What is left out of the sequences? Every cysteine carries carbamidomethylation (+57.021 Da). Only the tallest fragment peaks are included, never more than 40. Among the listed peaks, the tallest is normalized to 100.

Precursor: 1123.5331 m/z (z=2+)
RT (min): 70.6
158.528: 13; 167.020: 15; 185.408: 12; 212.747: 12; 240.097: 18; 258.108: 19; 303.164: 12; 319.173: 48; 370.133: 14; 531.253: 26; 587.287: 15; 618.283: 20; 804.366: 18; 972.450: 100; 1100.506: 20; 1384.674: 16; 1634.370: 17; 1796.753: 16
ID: EQITNFEGLNGAPAWSPDGSR
Confidence: 0.90
Runners-up: none close
Modifications: none | Chemical formula: C97H144N28O34 | Calculated monoisotopic mass: 2245.0400 Da | Precursor mass error: +5.2 ppm | Share of listed intensity explained: 69% | Cleavages seen: 8 of 20
Interpreted peaks: {"972.450": "y9", "319.173": "y3", "531.253": "y5", "618.283": "y6", "1100.506": "y11", "258.108": "b2", "240.097": "b2-H2O", "804.366": "y7", "1384.674": "y14"}

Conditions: Digestion protease: trypsin. Instrument: Q Exactive (fragmentation by HCD).